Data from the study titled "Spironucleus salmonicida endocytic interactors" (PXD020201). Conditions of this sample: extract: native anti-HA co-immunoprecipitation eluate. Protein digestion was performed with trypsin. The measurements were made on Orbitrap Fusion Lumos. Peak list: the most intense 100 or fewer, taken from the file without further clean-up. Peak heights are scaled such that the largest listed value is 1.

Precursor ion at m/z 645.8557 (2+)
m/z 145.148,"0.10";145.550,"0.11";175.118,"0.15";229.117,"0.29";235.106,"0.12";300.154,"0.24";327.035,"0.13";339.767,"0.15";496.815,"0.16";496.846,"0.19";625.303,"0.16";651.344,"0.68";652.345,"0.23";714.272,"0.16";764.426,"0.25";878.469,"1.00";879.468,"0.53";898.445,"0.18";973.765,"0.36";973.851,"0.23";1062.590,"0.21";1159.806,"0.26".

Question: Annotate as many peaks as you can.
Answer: y1 175.118, y5 651.344, y6 764.426, y7 878.469, y9 1062.590, b2 229.117, b3 300.154, int. AY 235.106, y5 iso1 652.345, y7 iso1 879.468

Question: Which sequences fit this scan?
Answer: LDALNIAYLER
Probability correct: 99%
Other candidates: none found

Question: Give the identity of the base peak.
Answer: Identity of m/z 878.469: y7 - the last 7 residues (NIAYLER), charge 1+.